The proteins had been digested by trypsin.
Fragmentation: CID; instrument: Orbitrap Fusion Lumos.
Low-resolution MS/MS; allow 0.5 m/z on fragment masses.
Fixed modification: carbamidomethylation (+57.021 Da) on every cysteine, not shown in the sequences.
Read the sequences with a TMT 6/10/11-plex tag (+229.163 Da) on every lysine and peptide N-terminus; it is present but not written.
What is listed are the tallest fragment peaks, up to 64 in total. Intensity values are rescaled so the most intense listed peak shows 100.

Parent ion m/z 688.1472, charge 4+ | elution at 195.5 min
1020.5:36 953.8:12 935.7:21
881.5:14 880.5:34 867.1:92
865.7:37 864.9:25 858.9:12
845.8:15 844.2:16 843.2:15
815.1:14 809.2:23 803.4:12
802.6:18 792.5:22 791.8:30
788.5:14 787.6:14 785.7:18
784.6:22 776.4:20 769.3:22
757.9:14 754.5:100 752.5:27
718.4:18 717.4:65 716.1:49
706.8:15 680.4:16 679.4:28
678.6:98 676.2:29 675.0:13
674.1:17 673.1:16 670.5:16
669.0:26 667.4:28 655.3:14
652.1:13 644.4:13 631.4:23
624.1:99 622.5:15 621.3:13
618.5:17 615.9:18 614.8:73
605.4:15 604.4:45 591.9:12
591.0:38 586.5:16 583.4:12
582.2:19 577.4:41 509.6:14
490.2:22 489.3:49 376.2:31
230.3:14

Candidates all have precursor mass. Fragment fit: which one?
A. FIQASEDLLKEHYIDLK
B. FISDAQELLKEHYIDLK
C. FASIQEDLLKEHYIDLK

Best fit: A
The matched b and y ions number 23 for A, 20 for B and 21 for C.

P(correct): 0.99
Fragment assignments: 376.2 -> y1, 489.3 -> y2, 577.4 -> y10+++, 604.4 -> y3, 605.4 -> y3 isotope, 614.8 -> b9-H2O++, 624.1 -> b9++, 678.6 -> b13+++, 716.1 -> b14+++, 717.4 -> y4, 718.4 -> y4 isotope, 752.5 -> y8++, 754.5 -> b15+++ or y15+++, 776.4 -> b5, 791.8 -> y16+++, 802.6 -> b10++, 809.2 -> y9++, 865.7 -> y10++, 867.1 -> b11++, 880.5 -> y5, 881.5 -> y5 isotope, 935.7 -> b12++, 1020.5 -> b7